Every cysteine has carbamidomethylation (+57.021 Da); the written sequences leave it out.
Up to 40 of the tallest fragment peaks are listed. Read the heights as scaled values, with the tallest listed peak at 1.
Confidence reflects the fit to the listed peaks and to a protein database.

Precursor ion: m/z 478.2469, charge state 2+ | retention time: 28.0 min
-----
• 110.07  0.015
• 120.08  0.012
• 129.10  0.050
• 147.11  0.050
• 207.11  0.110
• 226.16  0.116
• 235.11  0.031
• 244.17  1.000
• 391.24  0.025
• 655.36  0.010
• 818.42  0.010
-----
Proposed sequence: HYYFLGR (90%)
Formula: C47H62N12O10; Calculated monoisotopic mass: 954.4712 Da; Explained intensity: 3%; Protein: Ubiquitin-protein ligase E3C (UBE3C, Q15386); Position in protein: 817-823; Neutral mass: 954.479 Da; Order not fixed by the main ion series: Y3-R7
Peak assignments: immonium H (110.07), immonium F (120.08), y5 (655.36), y6 (818.42)

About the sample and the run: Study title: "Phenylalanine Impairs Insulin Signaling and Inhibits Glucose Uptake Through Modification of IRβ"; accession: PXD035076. Source organism: Homo sapiens. FLAG-tagged insulin receptor expressed in HepG2 cells, anti-FLAG magnetic bead pulldown, on-bead trypsin digestion; data-dependent LC-MS/MS on Orbitrap Fusion Lumos with HCD, compared against synthetic standard peptides. Conditions of this sample: strain: HepG2; material: cells; genotype: ectopic expression of FLAG-tagged insulin receptor; extract: anti-FLAG immunoprecipitation of insulin receptor, on-bead trypsin digest. The proteins were cleaved with trypsin. The spectra come from Orbitrap Fusion Lumos, and fragmentation was by HCD.